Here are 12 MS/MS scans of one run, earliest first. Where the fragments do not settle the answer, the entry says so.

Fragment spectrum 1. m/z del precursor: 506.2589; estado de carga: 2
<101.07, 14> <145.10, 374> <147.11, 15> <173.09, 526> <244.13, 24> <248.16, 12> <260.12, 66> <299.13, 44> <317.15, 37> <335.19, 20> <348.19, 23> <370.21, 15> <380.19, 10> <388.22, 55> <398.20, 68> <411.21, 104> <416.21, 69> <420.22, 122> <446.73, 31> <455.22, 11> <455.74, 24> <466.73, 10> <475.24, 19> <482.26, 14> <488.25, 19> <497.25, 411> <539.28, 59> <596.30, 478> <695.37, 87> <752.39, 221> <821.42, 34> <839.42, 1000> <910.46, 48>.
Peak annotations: nothing assigned
Peptide: no confident match
Neutral mass: 1010.503 Da

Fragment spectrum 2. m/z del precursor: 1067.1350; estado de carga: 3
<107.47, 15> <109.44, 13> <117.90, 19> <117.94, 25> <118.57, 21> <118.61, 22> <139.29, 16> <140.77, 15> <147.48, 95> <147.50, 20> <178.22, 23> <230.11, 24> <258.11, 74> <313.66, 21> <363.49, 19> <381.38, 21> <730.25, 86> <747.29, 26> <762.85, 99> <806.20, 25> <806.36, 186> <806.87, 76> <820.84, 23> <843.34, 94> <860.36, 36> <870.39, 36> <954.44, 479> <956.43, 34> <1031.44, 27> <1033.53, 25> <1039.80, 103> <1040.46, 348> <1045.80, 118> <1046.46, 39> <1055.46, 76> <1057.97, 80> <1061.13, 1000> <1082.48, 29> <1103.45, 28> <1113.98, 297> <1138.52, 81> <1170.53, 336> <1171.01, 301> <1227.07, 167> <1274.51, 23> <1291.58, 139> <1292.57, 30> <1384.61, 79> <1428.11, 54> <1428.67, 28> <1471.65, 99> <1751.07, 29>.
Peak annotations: 230.11 -> a2 | 258.11 -> b2 | 730.25 -> b7-NH3 | 747.29 -> b7 | 762.85 -> y13²⁺ | 806.36 -> y14²⁺ | 806.87 -> y14²⁺ M+1 | 843.34 -> b8-NH3 | 860.36 -> b8 | 870.39 -> y15²⁺ | 954.44 -> y17²⁺ | 956.43 -> b9-NH3 | 1031.44 -> y19-H2O²⁺ | 1040.46 -> y19²⁺ | 1045.80 -> parent-CH4SO³⁺ | 1061.13 -> parent-H2O³⁺ | 1103.45 -> b10-NH3 | 1113.98 -> y20²⁺ | 1138.52 -> y21-CH4SO²⁺ | 1170.53 -> y21²⁺ | 1171.01 -> y21²⁺ M+1 | 1227.07 -> y22²⁺ | 1274.51 -> b12-H2O | 1291.58 -> y23²⁺ | 1384.61 -> y25²⁺ | 1428.11 -> y26²⁺ | 1471.65 -> y27²⁺
Peptide: QESSGEEIIM(ox)GDPAQSPESKDSTEM(ox)SLER (0.90)
Calculated monoisotopic mass: 3198.3816 Da; Error: +0.5 ppm; Bonds covered: 12 of 28; Neutral mass: 3198.383 Da

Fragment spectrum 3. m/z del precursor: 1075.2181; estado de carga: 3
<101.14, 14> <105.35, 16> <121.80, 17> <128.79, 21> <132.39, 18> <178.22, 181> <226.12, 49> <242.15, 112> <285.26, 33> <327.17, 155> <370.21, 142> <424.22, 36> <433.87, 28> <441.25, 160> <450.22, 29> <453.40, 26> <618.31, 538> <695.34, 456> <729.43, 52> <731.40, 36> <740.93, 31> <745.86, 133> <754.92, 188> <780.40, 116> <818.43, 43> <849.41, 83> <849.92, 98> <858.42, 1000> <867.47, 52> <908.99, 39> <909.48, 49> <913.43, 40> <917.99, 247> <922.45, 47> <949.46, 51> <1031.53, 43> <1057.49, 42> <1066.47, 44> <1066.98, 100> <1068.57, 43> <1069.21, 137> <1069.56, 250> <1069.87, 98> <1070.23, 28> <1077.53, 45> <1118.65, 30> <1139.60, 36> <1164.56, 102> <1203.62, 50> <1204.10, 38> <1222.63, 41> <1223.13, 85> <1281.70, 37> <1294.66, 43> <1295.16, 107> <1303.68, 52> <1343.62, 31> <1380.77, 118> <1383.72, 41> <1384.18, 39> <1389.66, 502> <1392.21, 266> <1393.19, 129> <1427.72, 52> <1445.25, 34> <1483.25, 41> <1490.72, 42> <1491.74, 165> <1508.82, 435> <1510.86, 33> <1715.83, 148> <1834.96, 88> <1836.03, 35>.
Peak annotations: 226.12 -> int(QP) | 242.15 -> b2 | 327.17 -> int(PQT) | 370.21 -> b3 | 424.22 -> b4-NH3 | 441.25 -> b4 | 450.22 -> y4 | 618.31 -> y6 | 695.34 -> y13²⁺ | 729.43 -> int(PKIYVQ) | 731.40 -> y7 | 745.86 -> y14²⁺ | 754.92 -> b13²⁺ | 780.40 -> b7 | 818.43 -> y8 | 849.41 -> y16-H2O²⁺ | 849.92 -> y16-NH3²⁺ | 858.42 -> y16²⁺ | 867.47 -> b15²⁺ | 908.99 -> b16-H2O²⁺ | 909.48 -> b16-NH3²⁺ | 913.43 -> y17-H2O²⁺ | 917.99 -> b16²⁺ | 922.45 -> y17²⁺ | 949.46 -> y9 | 1069.21 -> parent-H2O³⁺ | 1069.56 -> parent-NH3³⁺ | 1069.87 -> parent-NH3³⁺ M+1 | 1077.53 -> y10 | 1118.65 -> b10 | 1164.56 -> y11 | 1203.62 -> b21²⁺ | 1222.63 -> y22²⁺ | 1223.13 -> y22²⁺ M+1 | 1281.70 -> b11 | 1294.66 -> b23-H2O²⁺ | 1295.16 -> b23-NH3²⁺ | 1303.68 -> b23²⁺ | 1380.77 -> b12 | 1383.72 -> y25-NH3²⁺ | 1389.66 -> y13 | 1392.21 -> y25²⁺ | 1427.72 -> y26²⁺ | 1483.25 -> y27-NH3²⁺ | 1490.72 -> y14 | 1491.74 -> y27²⁺ | 1508.82 -> b13 | 1715.83 -> y16 | 1834.96 -> b16
Peptide: LQQAPNQPKIYVQPQTPQSQMSLPASSEK (0.99)
Calculated monoisotopic mass: 3222.6343 Da; Error: -0.6 ppm; Bonds covered: 17 of 28; Neutral mass: 3222.632 Da

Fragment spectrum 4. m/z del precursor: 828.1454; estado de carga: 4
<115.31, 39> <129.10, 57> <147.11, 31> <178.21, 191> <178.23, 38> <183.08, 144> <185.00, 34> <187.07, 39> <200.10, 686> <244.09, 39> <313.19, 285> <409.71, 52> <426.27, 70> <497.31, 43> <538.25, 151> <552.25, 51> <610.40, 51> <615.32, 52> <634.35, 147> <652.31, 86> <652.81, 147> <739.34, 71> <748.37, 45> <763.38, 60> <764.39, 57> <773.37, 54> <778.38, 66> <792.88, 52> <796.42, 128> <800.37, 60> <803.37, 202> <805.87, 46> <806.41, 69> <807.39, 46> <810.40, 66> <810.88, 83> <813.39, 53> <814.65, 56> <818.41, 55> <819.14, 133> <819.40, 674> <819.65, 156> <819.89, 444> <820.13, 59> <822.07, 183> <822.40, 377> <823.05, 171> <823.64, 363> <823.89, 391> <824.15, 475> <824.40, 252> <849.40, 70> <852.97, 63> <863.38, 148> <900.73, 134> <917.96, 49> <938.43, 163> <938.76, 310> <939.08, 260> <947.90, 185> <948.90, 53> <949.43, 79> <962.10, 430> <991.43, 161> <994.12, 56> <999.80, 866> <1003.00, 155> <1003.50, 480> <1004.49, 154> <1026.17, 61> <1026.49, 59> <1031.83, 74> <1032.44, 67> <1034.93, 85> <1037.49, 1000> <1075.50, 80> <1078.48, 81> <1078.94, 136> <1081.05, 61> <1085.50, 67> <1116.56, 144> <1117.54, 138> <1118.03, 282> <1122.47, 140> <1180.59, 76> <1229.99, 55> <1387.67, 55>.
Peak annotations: 129.10 -> y1-H2O | 147.11 -> y1 | 183.08 -> b2-NH3 | 200.10 -> b2 | 313.19 -> b3 | 426.27 -> b4 | 497.31 -> b5 | 610.40 -> b6 | 778.38 -> y27⁴⁺ | 803.37 -> y13²⁺ | 810.40 -> y28⁴⁺ | 823.64 -> parent-H2O⁴⁺ | 823.89 -> parent-NH3⁴⁺ | 824.15 -> parent-NH3⁴⁺ M+1 | 824.40 -> parent-NH3⁴⁺ M+2 | 900.73 -> y23³⁺ | 938.43 -> y24³⁺ | 938.76 -> y24³⁺ M+1 | 939.08 -> y24³⁺ M+2 | 947.90 -> y15²⁺ | 962.10 -> y25³⁺ | 991.43 -> y16²⁺ | 999.80 -> y26³⁺ | 1034.93 -> y17²⁺ | 1037.49 -> y27³⁺ | 1078.48 -> y18²⁺ | 1229.99 -> y21²⁺ | 1387.67 -> b25-NH3²⁺
Peptide: AQILALLKSESSSSC(cam)EELNSEM(ox)TEHFPQK (0.90)
Calculated monoisotopic mass: 3308.5541 Da; Error: -0.5 ppm; Bonds covered: 13 of 28; Neutral mass: 3308.552 Da

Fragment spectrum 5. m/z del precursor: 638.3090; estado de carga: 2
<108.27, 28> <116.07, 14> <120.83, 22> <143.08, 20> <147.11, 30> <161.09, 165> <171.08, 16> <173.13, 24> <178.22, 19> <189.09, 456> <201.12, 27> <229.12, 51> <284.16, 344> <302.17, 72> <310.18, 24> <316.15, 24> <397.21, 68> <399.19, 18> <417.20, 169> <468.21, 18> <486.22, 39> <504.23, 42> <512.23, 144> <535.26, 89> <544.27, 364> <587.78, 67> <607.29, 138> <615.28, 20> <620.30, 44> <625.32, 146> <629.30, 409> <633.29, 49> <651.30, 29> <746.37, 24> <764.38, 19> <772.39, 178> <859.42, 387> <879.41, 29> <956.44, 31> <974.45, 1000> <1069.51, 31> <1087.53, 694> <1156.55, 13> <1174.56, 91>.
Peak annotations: nothing assigned
Peptide: no reliable match
Neutral mass: 1274.603 Da

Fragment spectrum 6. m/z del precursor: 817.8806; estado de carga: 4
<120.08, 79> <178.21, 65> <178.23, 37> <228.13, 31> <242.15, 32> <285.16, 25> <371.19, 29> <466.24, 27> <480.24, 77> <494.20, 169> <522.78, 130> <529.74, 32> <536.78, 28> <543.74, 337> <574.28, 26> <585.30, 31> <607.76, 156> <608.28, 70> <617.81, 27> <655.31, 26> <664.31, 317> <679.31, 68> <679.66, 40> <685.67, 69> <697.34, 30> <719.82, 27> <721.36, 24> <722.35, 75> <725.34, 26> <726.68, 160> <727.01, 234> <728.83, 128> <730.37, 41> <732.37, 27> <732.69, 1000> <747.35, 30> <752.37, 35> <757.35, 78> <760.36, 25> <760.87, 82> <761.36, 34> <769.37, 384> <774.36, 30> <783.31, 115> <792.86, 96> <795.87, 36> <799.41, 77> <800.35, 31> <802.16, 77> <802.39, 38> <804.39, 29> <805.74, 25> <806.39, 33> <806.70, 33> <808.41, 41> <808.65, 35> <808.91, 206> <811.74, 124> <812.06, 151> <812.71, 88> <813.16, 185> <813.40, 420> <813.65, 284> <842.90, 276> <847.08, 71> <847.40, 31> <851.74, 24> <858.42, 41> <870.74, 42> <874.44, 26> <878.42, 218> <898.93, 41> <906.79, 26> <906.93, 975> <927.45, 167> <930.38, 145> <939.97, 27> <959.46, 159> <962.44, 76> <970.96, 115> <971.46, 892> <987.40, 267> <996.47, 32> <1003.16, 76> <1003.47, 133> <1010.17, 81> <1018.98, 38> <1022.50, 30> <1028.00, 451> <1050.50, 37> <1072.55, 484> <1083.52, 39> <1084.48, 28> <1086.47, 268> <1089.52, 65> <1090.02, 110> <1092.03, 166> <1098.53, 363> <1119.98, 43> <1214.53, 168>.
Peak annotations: 120.08 -> Imm-F | 228.13 -> int(VQ) | 242.15 -> int(QL) | 285.16 -> int(GVQ) | 371.19 -> int(QLE) | 494.20 -> b8²⁺ | 543.74 -> b9²⁺ | 607.76 -> b10²⁺ | 655.31 -> b11-H2O²⁺ | 664.31 -> b11²⁺ | 685.67 -> y18³⁺ | 719.82 -> b12-H2O²⁺ | 728.83 -> b12²⁺ | 757.35 -> b13²⁺ | 760.36 -> y13-H2O²⁺ | 769.37 -> y13²⁺ | 783.31 -> b6 | 792.86 -> b14²⁺ | 842.90 -> y14²⁺ | 878.42 -> y15²⁺ | 906.93 -> y16²⁺ | 930.38 -> b7 | 962.44 -> y17-H2O²⁺ | 971.46 -> y17²⁺ | 987.40 -> b8 | 1018.98 -> y18-H2O²⁺ | 1028.00 -> y18²⁺ | 1083.52 -> y19-NH3²⁺ | 1086.47 -> b9 | 1092.03 -> y19²⁺ | 1214.53 -> b10
Peptide: HQC(cam)EDIFGVQLEGAFPDTM(ox)TKC(cam)AELLSR (0.90)
Calculated monoisotopic mass: 3267.4999 Da; Error: -2.0 ppm; Bonds covered: 10 of 27; Neutral mass: 3267.493 Da

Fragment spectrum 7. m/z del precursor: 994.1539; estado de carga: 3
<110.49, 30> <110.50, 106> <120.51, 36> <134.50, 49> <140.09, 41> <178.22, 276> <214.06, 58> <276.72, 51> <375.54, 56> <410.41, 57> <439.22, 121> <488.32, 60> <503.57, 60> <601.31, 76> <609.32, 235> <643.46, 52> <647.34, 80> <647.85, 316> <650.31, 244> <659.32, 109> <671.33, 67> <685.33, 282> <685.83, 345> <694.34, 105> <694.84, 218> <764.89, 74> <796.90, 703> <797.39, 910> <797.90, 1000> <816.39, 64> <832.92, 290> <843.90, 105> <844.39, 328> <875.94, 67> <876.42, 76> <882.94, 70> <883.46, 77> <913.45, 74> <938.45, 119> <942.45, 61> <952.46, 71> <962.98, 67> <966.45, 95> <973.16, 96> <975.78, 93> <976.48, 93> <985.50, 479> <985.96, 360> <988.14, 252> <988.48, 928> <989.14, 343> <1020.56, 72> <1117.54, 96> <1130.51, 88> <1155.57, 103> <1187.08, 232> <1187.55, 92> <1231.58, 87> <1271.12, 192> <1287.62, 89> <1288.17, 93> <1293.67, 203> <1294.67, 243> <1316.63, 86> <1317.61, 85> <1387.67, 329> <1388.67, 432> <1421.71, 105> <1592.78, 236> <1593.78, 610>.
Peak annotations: 796.90 -> y17²⁺ | 797.39 -> y17²⁺ M+1 | 797.90 -> y17²⁺ M+2 | 988.14 -> parent-H2O³⁺ | 988.48 -> y22²⁺ | 1317.61 -> b13 | 1592.78 -> y17
Peptide: MNTANSLC(cam)LGGTPASASSSSSRAAPLVTSGK (0.60); anything else (0.40)
Neutral mass: 2979.440 Da

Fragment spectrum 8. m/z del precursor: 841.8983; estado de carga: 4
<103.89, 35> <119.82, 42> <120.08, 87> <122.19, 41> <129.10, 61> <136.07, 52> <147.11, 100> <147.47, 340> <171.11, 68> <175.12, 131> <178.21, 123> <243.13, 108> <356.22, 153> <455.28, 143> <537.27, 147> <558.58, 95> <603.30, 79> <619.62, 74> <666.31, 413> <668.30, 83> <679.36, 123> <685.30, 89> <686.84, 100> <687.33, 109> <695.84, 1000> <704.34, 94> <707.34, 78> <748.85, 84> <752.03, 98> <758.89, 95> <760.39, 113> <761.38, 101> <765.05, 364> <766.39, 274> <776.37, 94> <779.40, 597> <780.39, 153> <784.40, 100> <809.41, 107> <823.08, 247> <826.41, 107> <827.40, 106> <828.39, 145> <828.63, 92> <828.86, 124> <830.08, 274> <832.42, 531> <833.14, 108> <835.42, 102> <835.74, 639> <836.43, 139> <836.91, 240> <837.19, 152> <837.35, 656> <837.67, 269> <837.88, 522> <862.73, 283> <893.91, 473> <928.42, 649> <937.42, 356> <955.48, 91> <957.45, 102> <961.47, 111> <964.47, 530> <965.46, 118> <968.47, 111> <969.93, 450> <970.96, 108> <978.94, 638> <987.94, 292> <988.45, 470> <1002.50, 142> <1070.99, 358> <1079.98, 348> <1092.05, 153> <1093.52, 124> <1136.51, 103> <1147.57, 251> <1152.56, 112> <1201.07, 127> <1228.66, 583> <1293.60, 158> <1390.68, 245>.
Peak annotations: 120.08 -> Imm-F | 129.10 -> y1-H2O | 136.07 -> Imm-Y | 147.11 -> y1 | 171.11 -> int(GI) | 243.13 -> int(IE) | 537.27 -> y4 | 558.58 -> b14³⁺ | 666.31 -> y5 | 686.84 -> y12-H2O²⁺ | 687.33 -> y12-NH3²⁺ | 695.84 -> y12²⁺ | 761.38 -> y6-H2O | 779.40 -> y6 | 780.39 -> y6 M+1 | 828.39 -> b14-H2O²⁺ | 828.86 -> b14-NH3²⁺ | 832.42 -> y7-H2O | 837.35 -> b14²⁺ | 862.73 -> b23³⁺ | 893.91 -> b15²⁺ | 928.42 -> b16-H2O²⁺ | 937.42 -> b16²⁺ | 964.47 -> y8 | 968.47 -> y17-H2O²⁺ | 978.94 -> b17-H2O²⁺ | 987.94 -> b17²⁺ | 988.45 -> b17²⁺ M+1 | 1070.99 -> b19-H2O²⁺ | 1079.98 -> b19²⁺ | 1093.52 -> y9 | 1136.51 -> b20²⁺ | 1201.07 -> b21²⁺ | 1293.60 -> y11 | 1390.68 -> y12
Peptide: ENQYFHVHGGIEFDISTPSIENALEDFQK (0.90)
Calculated monoisotopic mass: 3363.5684 Da; Error: -1.3 ppm; Bonds covered: 12 of 28; Neutral mass: 3363.564 Da

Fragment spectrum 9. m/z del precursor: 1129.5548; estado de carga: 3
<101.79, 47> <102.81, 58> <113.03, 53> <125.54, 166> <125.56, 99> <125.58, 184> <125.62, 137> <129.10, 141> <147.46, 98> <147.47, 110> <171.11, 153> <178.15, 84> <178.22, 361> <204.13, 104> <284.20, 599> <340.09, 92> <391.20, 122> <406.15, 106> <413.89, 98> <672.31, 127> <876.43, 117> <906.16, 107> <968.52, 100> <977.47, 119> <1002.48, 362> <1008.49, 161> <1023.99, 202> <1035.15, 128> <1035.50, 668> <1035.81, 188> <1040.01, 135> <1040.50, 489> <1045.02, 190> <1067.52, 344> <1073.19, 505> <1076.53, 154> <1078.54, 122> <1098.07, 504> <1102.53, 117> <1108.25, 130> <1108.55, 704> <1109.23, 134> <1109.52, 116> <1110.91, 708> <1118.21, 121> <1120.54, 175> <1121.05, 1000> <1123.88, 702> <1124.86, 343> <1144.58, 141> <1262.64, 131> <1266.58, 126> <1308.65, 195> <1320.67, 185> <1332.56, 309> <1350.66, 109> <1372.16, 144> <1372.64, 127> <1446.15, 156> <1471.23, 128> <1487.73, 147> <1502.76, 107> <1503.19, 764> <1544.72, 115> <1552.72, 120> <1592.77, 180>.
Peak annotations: 129.10 -> y1-H2O | 171.11 -> b2 | 204.13 -> y2 | 284.20 -> b3 | 1035.15 -> y27³⁺ | 1040.01 -> b18²⁺ | 1123.88 -> parent-NH3³⁺ | 1308.65 -> y12 | 1372.16 -> y24²⁺
Peptide: GILVNM(ox)DNNIIQHYSNHVAFLLDMGELDGK (0.60); anything else (0.40)
Neutral mass: 3385.643 Da

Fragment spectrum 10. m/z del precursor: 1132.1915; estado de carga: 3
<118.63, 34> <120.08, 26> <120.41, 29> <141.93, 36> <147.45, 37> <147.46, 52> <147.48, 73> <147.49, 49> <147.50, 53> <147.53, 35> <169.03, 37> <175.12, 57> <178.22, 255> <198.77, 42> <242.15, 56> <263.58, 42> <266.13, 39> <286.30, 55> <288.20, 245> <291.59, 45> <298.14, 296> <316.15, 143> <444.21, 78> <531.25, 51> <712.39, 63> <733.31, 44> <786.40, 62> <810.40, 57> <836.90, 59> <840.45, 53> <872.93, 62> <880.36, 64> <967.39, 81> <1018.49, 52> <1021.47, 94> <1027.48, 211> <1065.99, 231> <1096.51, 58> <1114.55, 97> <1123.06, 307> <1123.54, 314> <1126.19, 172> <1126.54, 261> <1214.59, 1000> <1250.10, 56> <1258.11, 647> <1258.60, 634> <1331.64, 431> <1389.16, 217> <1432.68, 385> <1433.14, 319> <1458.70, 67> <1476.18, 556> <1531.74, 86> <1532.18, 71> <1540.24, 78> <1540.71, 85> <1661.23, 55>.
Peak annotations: 120.08 -> Imm-F | 175.12 -> y1 | 242.15 -> int(IQ) | 288.20 -> y2 | 298.14 -> b3-H2O | 316.15 -> b3 | 444.21 -> b4 | 531.25 -> b5 | 733.31 -> b7 | 786.40 -> y13²⁺ | 836.90 -> y14²⁺ | 880.36 -> b8 | 967.39 -> b9 | 1065.99 -> y18²⁺ | 1126.19 -> parent-H2O³⁺ | 1126.54 -> parent-NH3³⁺ | 1214.59 -> y21²⁺ | 1258.11 -> y22²⁺ | 1258.60 -> y22²⁺ M+1 | 1331.64 -> y23²⁺ | 1389.16 -> y24²⁺ | 1432.68 -> y25²⁺ | 1476.18 -> y26²⁺ | 1531.74 -> y27-NH3²⁺ | 1540.24 -> y27²⁺
Peptide: DSIQSSDFSPTVNC(cam)LATGSWDSTVHIWDLR (0.90)
Calculated monoisotopic mass: 3393.5572 Da; Error: -1.3 ppm; Bonds covered: 12 of 29; Neutral mass: 3393.553 Da

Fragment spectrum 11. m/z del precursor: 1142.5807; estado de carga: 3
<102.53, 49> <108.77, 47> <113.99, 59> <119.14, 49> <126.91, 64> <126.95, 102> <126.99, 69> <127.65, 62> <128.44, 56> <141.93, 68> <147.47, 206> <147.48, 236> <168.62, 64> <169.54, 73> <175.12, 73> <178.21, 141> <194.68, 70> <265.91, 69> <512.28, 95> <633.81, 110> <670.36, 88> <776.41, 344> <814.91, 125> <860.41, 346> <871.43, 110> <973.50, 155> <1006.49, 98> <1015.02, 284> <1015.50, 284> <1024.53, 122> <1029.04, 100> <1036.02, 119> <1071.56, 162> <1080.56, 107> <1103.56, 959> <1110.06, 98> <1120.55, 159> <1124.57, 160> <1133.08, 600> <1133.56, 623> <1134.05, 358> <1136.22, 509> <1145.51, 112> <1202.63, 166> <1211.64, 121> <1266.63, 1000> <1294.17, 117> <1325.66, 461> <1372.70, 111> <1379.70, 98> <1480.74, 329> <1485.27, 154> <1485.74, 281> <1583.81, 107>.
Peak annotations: 512.28 -> y4 | 633.81 -> y10²⁺ | 776.41 -> b6 | 860.41 -> b15²⁺ | 973.50 -> b17²⁺ | 1006.49 -> y8 | 1015.02 -> b18-H2O²⁺ | 1015.50 -> b18-NH3²⁺ | 1071.56 -> b19-H2O²⁺ | 1080.56 -> b19²⁺ | 1103.56 -> y9 | 1202.63 -> y10-CH4SO | 1266.63 -> y10 | 1325.66 -> y23²⁺ | 1379.70 -> y11 | 1480.74 -> y12 | 1583.81 -> y27-NH3²⁺
Peptide: KNWFSLPVTATAENC(cam)ILTIYPYM(ox)AIHLDK (0.90)
Calculated monoisotopic mass: 3424.7200 Da; Error: +0.1 ppm; Bonds covered: 8 of 28; Neutral mass: 3424.720 Da

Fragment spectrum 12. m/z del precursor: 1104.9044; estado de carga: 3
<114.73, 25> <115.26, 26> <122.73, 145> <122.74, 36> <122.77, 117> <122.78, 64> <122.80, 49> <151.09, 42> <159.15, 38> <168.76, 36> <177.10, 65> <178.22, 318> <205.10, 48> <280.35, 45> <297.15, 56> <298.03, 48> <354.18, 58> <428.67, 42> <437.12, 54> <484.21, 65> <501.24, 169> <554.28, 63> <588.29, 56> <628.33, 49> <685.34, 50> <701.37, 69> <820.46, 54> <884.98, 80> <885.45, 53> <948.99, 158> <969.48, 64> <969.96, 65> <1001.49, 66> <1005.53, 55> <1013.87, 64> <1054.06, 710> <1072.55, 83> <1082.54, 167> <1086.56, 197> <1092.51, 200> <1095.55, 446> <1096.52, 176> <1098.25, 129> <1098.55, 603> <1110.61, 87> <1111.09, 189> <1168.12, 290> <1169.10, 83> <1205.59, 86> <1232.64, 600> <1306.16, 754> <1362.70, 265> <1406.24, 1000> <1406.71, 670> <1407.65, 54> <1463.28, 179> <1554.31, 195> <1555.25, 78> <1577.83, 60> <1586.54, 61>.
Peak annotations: 701.37 -> b12²⁺ | 1086.56 -> y19-H2O²⁺ | 1095.55 -> y19²⁺ | 1111.09 -> b20²⁺ | 1232.64 -> b22²⁺ | 1362.70 -> b24-NH3²⁺ | 1406.71 -> b25²⁺
Peptide: AVKNFTEVHPDYGSHIQALLDKYNAEKPK (0.55); anything else (0.45)
Neutral mass: 3311.691 Da

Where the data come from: Sample conditions: run type: standard; material: synthetic tryptic peptide pool. Instrument: Orbitrap Fusion ETD; fragmentation: HCD. Material: synthetic peptides.